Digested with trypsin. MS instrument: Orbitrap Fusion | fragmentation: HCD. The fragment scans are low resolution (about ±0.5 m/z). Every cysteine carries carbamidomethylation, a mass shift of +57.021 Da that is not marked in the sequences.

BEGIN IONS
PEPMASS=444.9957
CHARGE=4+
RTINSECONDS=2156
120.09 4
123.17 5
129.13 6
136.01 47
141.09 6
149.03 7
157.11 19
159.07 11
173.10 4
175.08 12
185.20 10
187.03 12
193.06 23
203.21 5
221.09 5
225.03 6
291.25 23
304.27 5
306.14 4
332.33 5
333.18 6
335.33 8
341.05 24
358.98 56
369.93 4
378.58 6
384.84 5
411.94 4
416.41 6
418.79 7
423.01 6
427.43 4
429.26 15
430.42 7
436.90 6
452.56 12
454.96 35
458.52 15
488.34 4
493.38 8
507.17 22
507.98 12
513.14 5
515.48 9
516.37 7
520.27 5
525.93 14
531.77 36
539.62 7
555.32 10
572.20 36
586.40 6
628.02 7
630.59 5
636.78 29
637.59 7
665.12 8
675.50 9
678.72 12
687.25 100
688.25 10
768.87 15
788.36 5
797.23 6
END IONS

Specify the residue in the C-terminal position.
That is arginine (R).

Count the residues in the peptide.
The peptide has 15 residues.

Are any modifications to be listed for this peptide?
No.

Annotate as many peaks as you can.
175.08 y1, 515.48 y4, 572.20 y9²⁺, 636.78 y10²⁺, 687.25 y11²⁺, 458.52 y11³⁺, 768.87 y12²⁺, 531.77 y13³⁺, 555.32 y14³⁺, 185.20 b2, 488.34 b5-H2O, 157.11 a2 or y1-H2O, 136.01 imm(Y)

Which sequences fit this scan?
IAGYTEEEKLQIARR
Confidence: 99%
Also possible: none

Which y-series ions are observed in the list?
y1, y4, y9, y10, y11, y12, y13 and y14.

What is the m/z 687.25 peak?
Ion: y11²⁺. m/z: 687.25. Corresponds to the last 11 residues (TEEEKLQIARR), charge 2+.